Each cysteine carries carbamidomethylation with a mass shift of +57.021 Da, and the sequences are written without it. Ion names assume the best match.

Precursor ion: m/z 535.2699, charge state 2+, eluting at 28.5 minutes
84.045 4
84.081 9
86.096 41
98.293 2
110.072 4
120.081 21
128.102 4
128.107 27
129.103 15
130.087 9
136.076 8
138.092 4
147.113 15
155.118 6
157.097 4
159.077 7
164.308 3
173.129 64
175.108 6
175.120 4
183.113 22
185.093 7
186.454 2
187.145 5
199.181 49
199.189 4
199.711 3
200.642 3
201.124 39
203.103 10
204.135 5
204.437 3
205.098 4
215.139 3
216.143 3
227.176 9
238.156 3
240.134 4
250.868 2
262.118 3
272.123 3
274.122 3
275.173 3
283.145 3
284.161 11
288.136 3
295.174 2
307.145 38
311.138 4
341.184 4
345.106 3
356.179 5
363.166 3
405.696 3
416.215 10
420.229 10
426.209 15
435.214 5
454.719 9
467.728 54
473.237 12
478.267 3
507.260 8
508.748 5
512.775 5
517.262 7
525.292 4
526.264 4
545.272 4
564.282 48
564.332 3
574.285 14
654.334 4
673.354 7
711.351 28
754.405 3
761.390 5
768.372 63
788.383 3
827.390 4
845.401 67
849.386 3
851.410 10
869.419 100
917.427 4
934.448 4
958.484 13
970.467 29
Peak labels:
147.113: y1 +K
307.145: y2 +C
420.229: y3 +L
507.260: y4 +S
564.282: y5 +G
711.351: y6 +F
356.179: y6²⁺
768.372: y7 +G
869.419: y8 +T
435.214: y8²⁺
970.467: y9 +T
201.124: b2 +VT
129.103: y1-H2O
130.087: y1-NH3
851.410: y8-H2O
426.209: y8-H2O²⁺
183.113: b2-H2O
284.161: b3-H2O
341.184: b4-H2O
545.272: b6-H2O
173.129: a2
526.264: precursor-H2O²⁺
159.077: int TG
175.108: int TT-CO
185.093: int TT-H2O
203.103: int TT
205.098: int GF
262.118: int GFG
274.122: int LC
363.166: int TGFG
84.081: imm(K-NH3)
86.096: imm(L/I)
120.081: imm(F)
Interpretation: VTTGFGSLCK
Assignment confidence: high, 99%
PTMs: only the fixed ones
Formula: C46H76N12O15S
Calculated mass: 1068.5274 Da
Matched intensity: 60%
Cleavages seen: 9 of 9
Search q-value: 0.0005
Observed mass: 1068.525 Da

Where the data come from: Source species: Prevotella intermedia ATCC 25611 = DSM 20706. Protein cleavage by trypsin. Instrument for these spectra: Orbitrap Fusion Lumos.